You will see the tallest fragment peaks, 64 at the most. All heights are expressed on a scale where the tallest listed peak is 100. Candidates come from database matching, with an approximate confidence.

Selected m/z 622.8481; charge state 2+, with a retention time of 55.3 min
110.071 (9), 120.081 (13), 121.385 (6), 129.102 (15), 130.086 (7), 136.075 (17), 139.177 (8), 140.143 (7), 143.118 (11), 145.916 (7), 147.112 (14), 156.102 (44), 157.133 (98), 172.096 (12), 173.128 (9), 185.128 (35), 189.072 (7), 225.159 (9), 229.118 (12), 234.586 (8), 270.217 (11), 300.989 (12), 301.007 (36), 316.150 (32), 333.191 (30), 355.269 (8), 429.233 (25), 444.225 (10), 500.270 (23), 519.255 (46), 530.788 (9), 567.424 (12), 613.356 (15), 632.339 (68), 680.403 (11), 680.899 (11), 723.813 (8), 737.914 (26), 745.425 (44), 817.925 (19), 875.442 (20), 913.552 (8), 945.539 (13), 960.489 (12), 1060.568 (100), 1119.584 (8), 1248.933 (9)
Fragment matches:
y1-H2O 129.102
y1-NH3 130.086
y1 147.112
a2 157.133
b2 185.128
internal ID 229.118
internal DK(lac) 316.150
y2 333.191
internal IDK(lac) 429.233
y3-H2O 444.225
b4 500.270
y4 519.255
y8++ 530.788
b5 613.356
y5 632.339
y6 745.425
y7 945.539
y8 1060.568
What it could be: {"AIDK(lac)IIGEWK": "probable, 90%"}
Monoisotopic mass: 1243.6812 Da | Backbone bonds with an ion: 7 of 9 | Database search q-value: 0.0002 | Observed mass: 1243.682 Da | Stretches of unproven order: A1-I2, G7-E8

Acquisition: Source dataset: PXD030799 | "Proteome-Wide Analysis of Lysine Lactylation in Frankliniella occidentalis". This one is from Frankliniella sp. BIOUG14947-G11. The protease here was trypsin. Recorded with HCD fragmentation (instrument: Q Exactive HF).